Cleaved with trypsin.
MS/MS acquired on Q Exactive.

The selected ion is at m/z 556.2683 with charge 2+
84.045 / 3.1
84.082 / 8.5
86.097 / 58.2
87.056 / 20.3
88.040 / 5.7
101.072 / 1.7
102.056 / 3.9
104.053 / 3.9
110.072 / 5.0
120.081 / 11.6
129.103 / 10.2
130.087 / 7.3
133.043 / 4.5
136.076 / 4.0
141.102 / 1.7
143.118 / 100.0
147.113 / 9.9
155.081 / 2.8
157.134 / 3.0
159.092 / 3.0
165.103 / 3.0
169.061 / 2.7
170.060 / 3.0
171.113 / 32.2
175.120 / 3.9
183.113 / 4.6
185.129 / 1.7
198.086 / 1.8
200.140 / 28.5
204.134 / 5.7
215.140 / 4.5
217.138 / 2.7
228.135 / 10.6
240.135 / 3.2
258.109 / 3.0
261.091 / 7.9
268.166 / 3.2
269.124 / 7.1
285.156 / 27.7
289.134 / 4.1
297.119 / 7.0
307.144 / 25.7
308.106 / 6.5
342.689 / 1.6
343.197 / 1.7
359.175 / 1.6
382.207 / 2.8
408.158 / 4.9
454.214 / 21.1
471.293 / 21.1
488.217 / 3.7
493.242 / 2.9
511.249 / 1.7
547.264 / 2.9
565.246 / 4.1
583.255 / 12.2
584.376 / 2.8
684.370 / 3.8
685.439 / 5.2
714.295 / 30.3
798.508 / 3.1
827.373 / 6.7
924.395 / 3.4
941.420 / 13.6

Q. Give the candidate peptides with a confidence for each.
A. GINIMEFC(+57.02)K (prob. 99%)

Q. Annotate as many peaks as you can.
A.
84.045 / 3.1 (immonium E-H2O)
84.082 / 8.5 (immonium K-NH3)
86.097 / 58.2 (immonium L/I)
87.056 / 20.3 (immonium N)
88.040 / 5.7 (?)
101.072 / 1.7 (?)
102.056 / 3.9 (immonium E)
104.053 / 3.9 (immonium M)
110.072 / 5.0 (?)
120.081 / 11.6 (immonium F)
129.103 / 10.2 (y1-H2O)
130.087 / 7.3 (y1-NH3)
133.043 / 4.5 (immonium C(cam))
136.076 / 4.0 (?)
141.102 / 1.7 (?)
143.118 / 100.0 (a2)
147.113 / 9.9 (y1)
155.081 / 2.8 (?)
157.134 / 3.0 (?)
159.092 / 3.0 (?)
165.103 / 3.0 (?)
169.061 / 2.7 (?)
170.060 / 3.0 (?)
171.113 / 32.2 (b2)
175.120 / 3.9 (?)
183.113 / 4.6 (?)
185.129 / 1.7 (?)
198.086 / 1.8 (?)
200.140 / 28.5 (int. IN-CO)
204.134 / 5.7 (?)
215.140 / 4.5 (?)
217.138 / 2.7 (?)
228.135 / 10.6 (int. IN)
240.135 / 3.2 (?)
258.109 / 3.0 (?)
261.091 / 7.9 (int. ME)
268.166 / 3.2 (?)
269.124 / 7.1 (?)
285.156 / 27.7 (b3)
289.134 / 4.1 (y2-H2O)
297.119 / 7.0 (?)
307.144 / 25.7 (y2)
308.106 / 6.5 (int. FC(+57.02))
342.689 / 1.6 (?)
343.197 / 1.7 (?)
359.175 / 1.6 (int. NIM)
382.207 / 2.8 (?)
408.158 / 4.9 (int. MEF)
454.214 / 21.1 (y3)
471.293 / 21.1 (?)
488.217 / 3.7 (int. NIME)
493.242 / 2.9 (?)
511.249 / 1.7 (?)
547.264 / 2.9 (precursor-H2O++)
565.246 / 4.1 (y4-H2O)
583.255 / 12.2 (y4)
584.376 / 2.8 (?)
684.370 / 3.8 (?)
685.439 / 5.2 (?)
714.295 / 30.3 (y5)
798.508 / 3.1 (?)
827.373 / 6.7 (y6)
924.395 / 3.4 (y7-NH3)
941.420 / 13.6 (y7)

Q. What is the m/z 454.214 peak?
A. Identity of m/z 454.214: y3 - the last 3 residues (FCK), charge 1+.